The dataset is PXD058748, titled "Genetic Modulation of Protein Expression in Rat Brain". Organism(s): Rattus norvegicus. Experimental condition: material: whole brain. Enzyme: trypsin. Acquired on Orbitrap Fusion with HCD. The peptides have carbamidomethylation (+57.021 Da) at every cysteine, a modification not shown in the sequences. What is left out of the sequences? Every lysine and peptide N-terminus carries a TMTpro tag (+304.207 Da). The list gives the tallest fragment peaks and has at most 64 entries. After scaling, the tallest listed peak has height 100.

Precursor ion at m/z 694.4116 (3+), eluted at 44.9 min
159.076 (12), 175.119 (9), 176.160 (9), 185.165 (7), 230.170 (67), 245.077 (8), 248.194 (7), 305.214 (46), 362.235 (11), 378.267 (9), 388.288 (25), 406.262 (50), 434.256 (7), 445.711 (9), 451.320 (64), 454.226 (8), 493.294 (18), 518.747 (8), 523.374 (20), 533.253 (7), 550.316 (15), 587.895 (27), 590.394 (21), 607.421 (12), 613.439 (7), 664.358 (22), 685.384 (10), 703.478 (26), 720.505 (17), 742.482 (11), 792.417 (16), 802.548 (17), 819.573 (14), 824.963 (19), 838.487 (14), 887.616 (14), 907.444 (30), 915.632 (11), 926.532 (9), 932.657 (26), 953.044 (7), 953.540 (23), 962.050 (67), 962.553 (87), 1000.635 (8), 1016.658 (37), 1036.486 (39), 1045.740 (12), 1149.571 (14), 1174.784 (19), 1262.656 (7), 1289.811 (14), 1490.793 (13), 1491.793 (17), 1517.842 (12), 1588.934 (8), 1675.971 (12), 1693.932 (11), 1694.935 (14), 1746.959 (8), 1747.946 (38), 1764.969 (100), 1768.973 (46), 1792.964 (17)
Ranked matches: {"TSGNQDEILVIRK": "99%"}
Calculated mass: 2080.2137 Da | Share of listed intensity explained: 44% | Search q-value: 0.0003 | Taxon: Rattus norvegicus | Measured neutral mass: 2080.213 Da
Ion assignments:
451.32: y1+
607.42: y2+
720.51: y3+
819.57: y4+
932.66: y5+
1045.74: y6+
523.37: y6++
1174.78: y7+
587.90: y7++
1289.81: y8+
1588.93: y11+
1675.97: y12+
838.49: y12++
406.26: b1+
493.29: b2+
550.32: b3+
664.36: b4+
792.42: b5+
907.44: b6+
1036.49: b7+
1149.57: b8+
1262.66: b9+
590.39: y2-NH3+
703.48: y3-NH3+
802.55: y4-NH3+
915.63: y5-NH3+
378.27: a1+
245.08: int. DE
305.21: whole tag